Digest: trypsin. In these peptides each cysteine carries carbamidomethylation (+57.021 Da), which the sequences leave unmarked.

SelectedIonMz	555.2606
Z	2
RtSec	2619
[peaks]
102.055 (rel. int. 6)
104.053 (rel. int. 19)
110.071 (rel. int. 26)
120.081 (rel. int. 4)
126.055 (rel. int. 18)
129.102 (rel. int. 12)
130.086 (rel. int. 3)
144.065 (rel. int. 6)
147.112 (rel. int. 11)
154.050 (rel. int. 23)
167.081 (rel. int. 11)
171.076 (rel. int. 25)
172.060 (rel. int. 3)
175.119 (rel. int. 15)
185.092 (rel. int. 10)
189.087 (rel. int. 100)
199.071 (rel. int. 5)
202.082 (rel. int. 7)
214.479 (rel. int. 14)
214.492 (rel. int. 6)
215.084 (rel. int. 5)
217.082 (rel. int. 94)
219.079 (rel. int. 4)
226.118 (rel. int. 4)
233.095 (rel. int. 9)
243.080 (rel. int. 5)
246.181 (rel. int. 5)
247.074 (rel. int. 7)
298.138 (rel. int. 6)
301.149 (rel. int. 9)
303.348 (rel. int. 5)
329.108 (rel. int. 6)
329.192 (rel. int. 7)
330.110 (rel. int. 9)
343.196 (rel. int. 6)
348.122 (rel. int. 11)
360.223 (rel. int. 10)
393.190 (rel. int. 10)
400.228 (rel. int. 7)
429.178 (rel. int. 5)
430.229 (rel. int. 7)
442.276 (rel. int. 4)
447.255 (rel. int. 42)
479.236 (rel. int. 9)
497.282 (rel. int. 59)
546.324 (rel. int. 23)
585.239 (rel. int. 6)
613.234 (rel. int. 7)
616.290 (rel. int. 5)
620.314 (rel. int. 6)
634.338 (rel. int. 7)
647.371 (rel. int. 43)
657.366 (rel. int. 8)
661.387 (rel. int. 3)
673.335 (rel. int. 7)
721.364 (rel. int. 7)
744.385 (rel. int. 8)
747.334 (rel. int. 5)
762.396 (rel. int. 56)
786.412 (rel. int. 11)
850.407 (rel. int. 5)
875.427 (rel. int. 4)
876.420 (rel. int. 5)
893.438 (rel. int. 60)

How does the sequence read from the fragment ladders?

The uncharged mass of the precursor at m/z 555.2606 (2+) is 1108.507 Da.

The y ladder begins at 19.018 (water plus a proton) and is read from the C-terminus:
y1 147.112: +128.094 = K
y2 246.181: +99.069 = V
y3 360.223: +114.042 = N
y4 447.255: +87.032 = S
y5 546.324: +99.069 = V
y6 647.371: +101.047 = T
y7 762.396: +115.025 = D
y8 893.438: +131.042 = M
Interval from the last y ion to the full peptide (MH+): 216.08 = a mass that would fit D + T, or E + S

Take a proton (1.007) as the start and read the b series from the N-terminus:
b2 217.082: +216.075 = a mass that would fit D + T, or E + S
b3 348.122: +131.040 = M

What the steps support is {216.075}MDTVSNVK; they leave the rest open.

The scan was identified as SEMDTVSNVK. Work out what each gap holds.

Gap 216.075 -> SE (216.075)
Whole peptide: calculated 1108.507 Da, measured 1108.507.

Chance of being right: 99%
Annotation: 102.055 (imm. E) | 104.053 (imm. M) | 129.102 (y1-H2O) | 130.086 (y1-NH3) | 147.112 (y1) | 189.087 (a2) | 199.071 (b2-H2O) | 202.082 (int(SN)) | 217.082 (b2) | 219.079 (int(MD-CO)) | 246.181 (y2) | 247.074 (int(MD)) | 301.149 (int(VSN)) | 330.110 (b3-H2O) | 343.196 (y3-NH3) | 348.122 (b3) | 360.223 (y3) | 430.229 (y4-NH3) | 447.255 (y4) | 546.324 (y5) | 647.371 (y6) | 744.385 (y7-H2O) | 762.396 (y7) | 875.427 (y8-H2O) | 893.438 (y8)